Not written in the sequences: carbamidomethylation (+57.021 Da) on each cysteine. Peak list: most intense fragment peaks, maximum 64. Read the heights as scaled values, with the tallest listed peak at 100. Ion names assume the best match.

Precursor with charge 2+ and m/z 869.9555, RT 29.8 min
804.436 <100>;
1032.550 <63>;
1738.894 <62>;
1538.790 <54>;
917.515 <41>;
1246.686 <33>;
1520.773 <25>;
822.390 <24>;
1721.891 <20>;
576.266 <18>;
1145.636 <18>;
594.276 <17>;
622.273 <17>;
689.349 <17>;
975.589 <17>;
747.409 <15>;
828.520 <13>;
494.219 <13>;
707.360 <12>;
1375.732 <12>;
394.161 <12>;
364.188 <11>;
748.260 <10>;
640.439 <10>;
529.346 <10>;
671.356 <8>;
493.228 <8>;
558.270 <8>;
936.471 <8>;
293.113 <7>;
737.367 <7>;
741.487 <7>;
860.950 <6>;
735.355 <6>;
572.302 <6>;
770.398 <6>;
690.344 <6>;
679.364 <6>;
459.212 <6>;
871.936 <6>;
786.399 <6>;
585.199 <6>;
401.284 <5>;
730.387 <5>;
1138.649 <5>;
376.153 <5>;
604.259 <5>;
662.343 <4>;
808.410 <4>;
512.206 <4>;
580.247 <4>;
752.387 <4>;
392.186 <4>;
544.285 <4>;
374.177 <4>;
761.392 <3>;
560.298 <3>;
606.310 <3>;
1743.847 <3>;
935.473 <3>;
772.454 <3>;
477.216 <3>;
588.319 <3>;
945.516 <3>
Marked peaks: y3 401.28, y4 529.35, y5 747.41, y6 804.44, y7 917.52, y8 1032.55, y9 1145.64, y10 1246.69, y11 1375.73, y12 1538.79, b3 364.19, b4 493.23, b5 594.28, b6 707.36, b7 822.39, b8 935.47, y5-NH3 730.39, y11-H2O++ 679.36, y12-H2O 1520.77, y12-NH3++ 761.39, b5-H2O 576.27, b6-H2O 689.35, parent-H2O++ 860.95, parent 1738.89, int. YE 293.11, int. YET-H2O 376.15, int. YET 394.16, int. ETLD 459.21
Assignment: TVYETLDIGW[Dioxidation]QLLR
Probability: 0.90
Monoisotopic mass: 1737.8938 Da
Precursor mass error: +1.5 ppm
Bonds covered: 10 of 13
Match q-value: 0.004
Residues the ladder does not order: T1-V2, L12-R14

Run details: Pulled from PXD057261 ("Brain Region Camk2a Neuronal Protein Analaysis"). The material is from Mus musculus. The sample: extract: BONCAT-labelled protein enrichment (DBCO beads). The enzyme used for digestion was trypsin. For these measurements the instrument was timsTOF Pro.